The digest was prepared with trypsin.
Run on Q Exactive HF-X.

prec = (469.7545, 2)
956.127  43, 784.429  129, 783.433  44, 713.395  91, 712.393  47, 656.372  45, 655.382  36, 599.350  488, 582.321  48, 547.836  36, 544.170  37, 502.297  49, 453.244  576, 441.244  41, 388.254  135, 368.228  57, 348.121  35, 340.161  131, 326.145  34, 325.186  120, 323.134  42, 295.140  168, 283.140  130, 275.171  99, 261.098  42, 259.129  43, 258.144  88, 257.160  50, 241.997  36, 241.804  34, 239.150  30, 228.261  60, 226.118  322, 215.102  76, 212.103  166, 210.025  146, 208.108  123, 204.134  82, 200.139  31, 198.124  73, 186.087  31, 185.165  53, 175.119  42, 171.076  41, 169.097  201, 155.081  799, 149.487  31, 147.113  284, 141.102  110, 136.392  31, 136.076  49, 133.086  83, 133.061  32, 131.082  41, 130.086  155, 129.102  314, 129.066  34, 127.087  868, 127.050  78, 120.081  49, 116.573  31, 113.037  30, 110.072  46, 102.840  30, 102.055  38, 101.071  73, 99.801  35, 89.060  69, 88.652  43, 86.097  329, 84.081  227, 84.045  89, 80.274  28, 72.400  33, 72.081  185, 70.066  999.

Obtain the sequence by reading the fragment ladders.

With m/z 469.7545 and charge 2+, the precursor has a neutral mass of 937.494 Da.

We read the y series from the C-terminus, starting from water plus a proton (19.018):
y1 147.113: +128.095 = K
y2 275.171: +128.058 = Q
y3 388.254: +113.083 = L/I
y4 502.297: +114.043 = N
y5 599.350: +97.053 = P
y6 713.395: +114.045 = N
y7 784.429: +71.034 = A
Spacing between the final y ion and MH+: 154.07 = a mass that would fit G + P

b series, read from the N-terminus, starting from a proton (1.007):
b2 155.081: +154.074 = a mass that would fit G + P
b3 226.118: +71.037 = A
b4 340.161: +114.043 = N

Sequence with mass gaps: (154.074 Da)ANPNLQK. I and L are not distinguished.

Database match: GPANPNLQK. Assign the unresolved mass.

- GP: calculated 154.074, observed 154.074
Total: 937.498 Da calculated, 937.494 Da from the precursor.

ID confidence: near certain, 99%
Fragment annotation:
147.113: y1
275.171: y2
388.254: y3
502.297: y4
599.350: y5
713.395: y6
784.429: y7
441.244: y8(2+)
155.081: b2
226.118: b3
340.161: b4
129.102: y1-18
130.086: y1-17
257.160: y2-18
258.144: y2-17
582.321: y5-17
208.108: b3-18
323.134: b4-17
127.087: a2
198.124: a3
141.102: int(PA-28)
169.097: int(PA)
186.087: int(AN)
212.103: int(NP)
283.140: int(PAN)
325.186: int(PNL)
326.145: int(NPN)
453.244: int(PNLQ)
70.066: imm. P
84.045: imm. Q-17
84.081: imm. K-17
86.097: imm. L/I
101.071: imm. Q